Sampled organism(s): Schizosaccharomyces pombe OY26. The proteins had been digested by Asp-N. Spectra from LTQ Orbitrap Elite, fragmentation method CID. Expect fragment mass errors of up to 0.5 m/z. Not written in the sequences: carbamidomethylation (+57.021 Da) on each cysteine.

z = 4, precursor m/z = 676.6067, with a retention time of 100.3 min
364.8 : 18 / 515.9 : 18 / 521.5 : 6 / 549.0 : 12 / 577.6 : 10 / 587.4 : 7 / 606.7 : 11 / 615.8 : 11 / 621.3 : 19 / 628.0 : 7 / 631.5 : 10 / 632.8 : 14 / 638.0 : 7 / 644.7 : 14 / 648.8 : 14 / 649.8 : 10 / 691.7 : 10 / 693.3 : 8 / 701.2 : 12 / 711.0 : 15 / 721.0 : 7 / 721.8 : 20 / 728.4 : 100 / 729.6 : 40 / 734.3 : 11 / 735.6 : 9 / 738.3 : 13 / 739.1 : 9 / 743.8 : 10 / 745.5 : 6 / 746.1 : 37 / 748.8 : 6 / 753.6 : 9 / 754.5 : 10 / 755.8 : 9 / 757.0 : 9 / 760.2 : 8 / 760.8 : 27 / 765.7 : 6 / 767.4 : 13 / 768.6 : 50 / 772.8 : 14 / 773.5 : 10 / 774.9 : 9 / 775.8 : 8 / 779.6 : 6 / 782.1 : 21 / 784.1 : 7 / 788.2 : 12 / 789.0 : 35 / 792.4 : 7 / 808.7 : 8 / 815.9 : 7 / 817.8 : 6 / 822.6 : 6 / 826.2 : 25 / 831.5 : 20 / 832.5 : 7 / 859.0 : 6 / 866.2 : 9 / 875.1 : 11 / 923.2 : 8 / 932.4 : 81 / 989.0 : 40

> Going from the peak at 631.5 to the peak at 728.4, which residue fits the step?
A residue mass of 97.1, that of proline (P), matches the observed gap of 96.9.

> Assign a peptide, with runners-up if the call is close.
DRFEKIPTGWNMSVSNLPLLTER
Assignment confidence: 0.99

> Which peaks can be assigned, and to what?
728.4 -> y6; 932.4 -> b16(2+); 989.0 -> b17(2+); 729.6 -> y6+i; 782.1 -> b13(2+); 831.5 -> b14(2+); 364.8 -> y6(2+); 738.3 -> b12(2+); 875.1 -> b15(2+); 615.8 -> b10(2+) or b16-H2O(3+); 631.5 -> y5; 859.0 -> y15(2+)